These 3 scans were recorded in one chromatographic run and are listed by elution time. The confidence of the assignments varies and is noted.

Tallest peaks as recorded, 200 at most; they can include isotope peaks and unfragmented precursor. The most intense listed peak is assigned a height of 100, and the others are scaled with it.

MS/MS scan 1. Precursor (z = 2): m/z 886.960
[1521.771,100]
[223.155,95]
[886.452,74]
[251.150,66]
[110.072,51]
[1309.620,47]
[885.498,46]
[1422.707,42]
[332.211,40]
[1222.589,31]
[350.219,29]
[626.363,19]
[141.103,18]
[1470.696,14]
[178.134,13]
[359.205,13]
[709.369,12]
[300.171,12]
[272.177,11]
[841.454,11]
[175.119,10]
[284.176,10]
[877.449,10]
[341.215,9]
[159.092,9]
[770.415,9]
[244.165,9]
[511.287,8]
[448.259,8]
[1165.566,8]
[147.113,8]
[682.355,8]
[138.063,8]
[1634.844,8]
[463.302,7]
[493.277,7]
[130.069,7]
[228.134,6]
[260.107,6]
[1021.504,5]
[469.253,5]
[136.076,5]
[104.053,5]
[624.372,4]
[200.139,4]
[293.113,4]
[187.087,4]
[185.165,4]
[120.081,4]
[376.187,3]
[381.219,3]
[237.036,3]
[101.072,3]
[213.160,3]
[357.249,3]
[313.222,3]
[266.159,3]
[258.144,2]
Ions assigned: none made
Assignment: unidentified
Precursor neutral mass: 1771.905 Da

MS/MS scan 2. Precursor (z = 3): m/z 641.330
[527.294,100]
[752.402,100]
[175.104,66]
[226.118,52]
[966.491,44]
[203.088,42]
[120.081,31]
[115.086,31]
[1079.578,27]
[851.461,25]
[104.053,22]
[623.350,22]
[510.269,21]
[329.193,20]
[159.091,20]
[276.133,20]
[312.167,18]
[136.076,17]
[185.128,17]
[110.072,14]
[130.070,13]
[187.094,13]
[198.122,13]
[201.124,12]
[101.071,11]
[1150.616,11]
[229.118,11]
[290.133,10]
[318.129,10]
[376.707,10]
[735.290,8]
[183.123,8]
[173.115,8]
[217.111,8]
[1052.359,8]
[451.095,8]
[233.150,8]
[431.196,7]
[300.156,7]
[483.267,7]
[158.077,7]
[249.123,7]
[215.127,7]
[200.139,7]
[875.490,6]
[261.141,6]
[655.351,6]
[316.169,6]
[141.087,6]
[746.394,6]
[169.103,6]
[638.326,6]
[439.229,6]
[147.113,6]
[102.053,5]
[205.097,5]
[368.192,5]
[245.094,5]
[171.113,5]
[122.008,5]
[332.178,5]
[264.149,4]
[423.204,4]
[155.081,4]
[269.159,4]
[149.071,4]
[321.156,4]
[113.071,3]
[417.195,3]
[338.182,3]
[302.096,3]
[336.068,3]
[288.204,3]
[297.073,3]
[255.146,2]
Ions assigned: none made
Assignment: unidentified
Precursor neutral mass: 1920.968 Da
Several fragments fit a peptide of similar m/z: MALDVEIATYR/2 at m/z 641.33, with 316.17 is b3; 338.18 is y2; 431.20 is b4; 439.23 is y3; 510.27 is y4; 623.35 is y5; 851.46 is y7; 966.49 is y8; 1079.58 is y9; 1150.62 is y10

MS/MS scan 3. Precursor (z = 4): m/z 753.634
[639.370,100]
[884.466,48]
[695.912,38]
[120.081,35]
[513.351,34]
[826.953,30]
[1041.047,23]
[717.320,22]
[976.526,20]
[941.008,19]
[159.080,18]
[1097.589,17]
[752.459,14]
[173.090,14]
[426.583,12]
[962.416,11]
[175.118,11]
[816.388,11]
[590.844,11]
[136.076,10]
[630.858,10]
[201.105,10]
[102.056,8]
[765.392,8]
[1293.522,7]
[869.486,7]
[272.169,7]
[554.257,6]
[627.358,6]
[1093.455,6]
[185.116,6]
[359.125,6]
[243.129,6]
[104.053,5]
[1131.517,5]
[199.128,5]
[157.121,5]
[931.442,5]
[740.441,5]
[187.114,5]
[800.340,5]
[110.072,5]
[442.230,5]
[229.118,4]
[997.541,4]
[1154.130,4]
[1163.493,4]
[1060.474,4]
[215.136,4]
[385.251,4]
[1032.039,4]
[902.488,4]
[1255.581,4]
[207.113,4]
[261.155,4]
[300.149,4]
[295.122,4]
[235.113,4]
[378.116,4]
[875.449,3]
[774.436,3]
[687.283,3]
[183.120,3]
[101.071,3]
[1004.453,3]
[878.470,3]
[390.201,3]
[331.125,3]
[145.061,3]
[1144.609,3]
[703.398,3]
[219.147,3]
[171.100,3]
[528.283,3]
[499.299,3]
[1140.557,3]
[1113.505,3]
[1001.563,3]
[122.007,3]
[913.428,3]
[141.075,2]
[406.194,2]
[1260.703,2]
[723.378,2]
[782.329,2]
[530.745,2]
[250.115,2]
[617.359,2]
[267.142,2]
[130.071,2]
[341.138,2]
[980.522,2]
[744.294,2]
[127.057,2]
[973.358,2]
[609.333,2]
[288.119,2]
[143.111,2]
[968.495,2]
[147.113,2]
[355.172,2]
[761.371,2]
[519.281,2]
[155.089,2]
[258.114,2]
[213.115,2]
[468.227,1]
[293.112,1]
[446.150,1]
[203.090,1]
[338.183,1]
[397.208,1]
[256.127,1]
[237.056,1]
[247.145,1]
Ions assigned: none made
Assignment: not identified
Precursor neutral mass: 3010.507 Da
Several fragments fit a peptide of similar m/z: LFELEEQDLFQEIQNLPR/3 at m/z 754.39, with 175.12 is y1; 390.20 is b3; 499.30 is y4; 627.36 is y5; 740.44 is y6; 761.37 is b6; 869.49 is y7; 997.54 is y8; 1004.45 is b8; 1144.61 is y9

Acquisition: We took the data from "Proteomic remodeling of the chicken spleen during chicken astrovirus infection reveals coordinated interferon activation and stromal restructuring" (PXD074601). organism=Gallus gallus. Sample conditions: strain: specific-pathogen-free White Leghorn; material: spleen; time: 4 days post-infection. The protease used was trypsin. MS instrument: Q Exactive.